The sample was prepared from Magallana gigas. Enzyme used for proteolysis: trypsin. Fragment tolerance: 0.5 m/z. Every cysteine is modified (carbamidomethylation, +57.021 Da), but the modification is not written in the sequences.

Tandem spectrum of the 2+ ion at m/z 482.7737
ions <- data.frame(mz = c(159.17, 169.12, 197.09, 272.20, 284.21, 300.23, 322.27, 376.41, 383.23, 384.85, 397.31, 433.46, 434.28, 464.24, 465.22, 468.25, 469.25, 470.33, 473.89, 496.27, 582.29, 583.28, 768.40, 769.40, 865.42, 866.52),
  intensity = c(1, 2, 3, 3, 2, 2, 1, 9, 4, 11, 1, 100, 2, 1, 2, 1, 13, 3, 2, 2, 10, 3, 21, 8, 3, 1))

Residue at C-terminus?
R = arginine.

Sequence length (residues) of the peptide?
It contains 7 residues.

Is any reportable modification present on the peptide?
None to report.

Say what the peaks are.
322.27 -> y2; 469.25 -> y3; 582.29 -> y4; 768.40 -> y5; 384.85 -> y5²⁺; 865.42 -> y6; 433.46 -> y6²⁺; 197.09 -> b2; 383.23 -> b3; 496.27 -> b4; 169.12 -> a2; 470.33 -> y3 isotope; 583.28 -> y4 isotope; 769.40 -> y5 isotope; 866.52 -> y6 isotope

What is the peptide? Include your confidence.
VPWIFFR (firm, 99%)

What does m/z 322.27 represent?
The ion y2 accounts for m/z 322.27: the last 2 residues (FR), charge 1+.